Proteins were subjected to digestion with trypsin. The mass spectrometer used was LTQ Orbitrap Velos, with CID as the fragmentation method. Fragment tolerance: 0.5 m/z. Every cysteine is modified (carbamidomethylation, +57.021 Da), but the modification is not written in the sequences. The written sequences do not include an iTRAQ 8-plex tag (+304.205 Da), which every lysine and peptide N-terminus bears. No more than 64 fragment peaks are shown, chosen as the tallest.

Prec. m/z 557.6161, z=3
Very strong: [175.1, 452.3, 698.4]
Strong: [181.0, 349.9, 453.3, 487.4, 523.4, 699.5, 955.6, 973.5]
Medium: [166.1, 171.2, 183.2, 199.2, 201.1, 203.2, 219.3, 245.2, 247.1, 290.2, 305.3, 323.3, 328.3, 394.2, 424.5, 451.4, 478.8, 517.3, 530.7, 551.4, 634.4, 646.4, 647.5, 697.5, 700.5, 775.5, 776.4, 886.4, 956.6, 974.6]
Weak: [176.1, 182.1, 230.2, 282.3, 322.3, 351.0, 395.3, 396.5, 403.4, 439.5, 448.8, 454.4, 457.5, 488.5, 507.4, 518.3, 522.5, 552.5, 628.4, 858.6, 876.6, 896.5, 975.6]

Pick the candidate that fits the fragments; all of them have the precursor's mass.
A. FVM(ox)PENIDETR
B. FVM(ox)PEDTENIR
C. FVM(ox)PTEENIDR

Choice C, FVM(ox)PTEENIDR.

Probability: 99%
Explained peaks:
175.1	y1
290.2	y2
349.9	b3++
403.4	y3
424.5	a1
448.8	b5++
452.3	b1
453.3	b1 M+1
487.4	y8++
517.3	y4
518.3	y4 M+1
523.4	a2
551.4	b2
552.5	b2 M+1
628.4	y5-H2O
646.4	y5
647.5	y5 M+1
698.4	b3
699.5	b3 M+1
775.5	y6
776.4	y6 M+1
876.6	y7
896.5	b5
973.5	y8
974.6	y8 M+1